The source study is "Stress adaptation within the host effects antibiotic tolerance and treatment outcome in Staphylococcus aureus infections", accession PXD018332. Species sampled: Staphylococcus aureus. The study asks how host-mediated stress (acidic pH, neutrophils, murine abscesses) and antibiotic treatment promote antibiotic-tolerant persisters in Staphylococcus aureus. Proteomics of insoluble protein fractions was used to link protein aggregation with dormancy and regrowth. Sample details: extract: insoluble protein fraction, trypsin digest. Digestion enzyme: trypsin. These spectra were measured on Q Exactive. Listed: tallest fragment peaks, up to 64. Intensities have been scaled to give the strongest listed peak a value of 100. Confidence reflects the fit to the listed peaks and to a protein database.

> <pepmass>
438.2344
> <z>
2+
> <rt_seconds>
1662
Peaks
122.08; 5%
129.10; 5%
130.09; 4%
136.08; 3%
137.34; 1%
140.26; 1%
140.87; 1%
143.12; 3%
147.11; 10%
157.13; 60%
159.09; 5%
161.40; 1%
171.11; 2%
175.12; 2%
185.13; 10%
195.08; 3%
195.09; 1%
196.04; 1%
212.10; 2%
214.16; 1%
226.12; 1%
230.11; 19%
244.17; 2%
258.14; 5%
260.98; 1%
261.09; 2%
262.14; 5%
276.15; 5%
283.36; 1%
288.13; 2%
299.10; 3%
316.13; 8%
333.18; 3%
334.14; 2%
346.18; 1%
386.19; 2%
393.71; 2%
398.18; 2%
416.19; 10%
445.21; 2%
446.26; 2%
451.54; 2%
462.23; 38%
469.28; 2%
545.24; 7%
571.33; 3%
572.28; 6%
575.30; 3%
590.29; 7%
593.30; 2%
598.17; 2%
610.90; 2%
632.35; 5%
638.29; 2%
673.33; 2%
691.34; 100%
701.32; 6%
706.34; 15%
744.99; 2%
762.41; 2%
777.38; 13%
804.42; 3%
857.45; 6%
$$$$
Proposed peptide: AITQWEK - secure, 99%
PTMs: none
Monoisotopic mass: 874.4549 Da
Precursor error: -0.7 ppm
Explained intensity: 73%
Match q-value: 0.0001
Explained peaks: 691.34 y5 | 157.13 a2 | 462.23 y3 | 230.11 internal TQ | 185.13 b2 | 416.19 internal TQW | 147.11 y1 | 316.13 internal WE | 545.24 internal TQWE | 590.29 y4 | 572.28 y4-18 | 258.14 y2-18 | 159.09 immonium W | 129.10 y1-18 | 276.15 y2 | 130.09 y1-17 | 804.42 y6 | 673.33 y5-18 | 288.13 internal WE-28 | 445.21 y3-17 | 398.18 internal TQW-18 | 393.71 y6-18^2+ | 212.10 internal TQ-18 | 346.18 y5^2+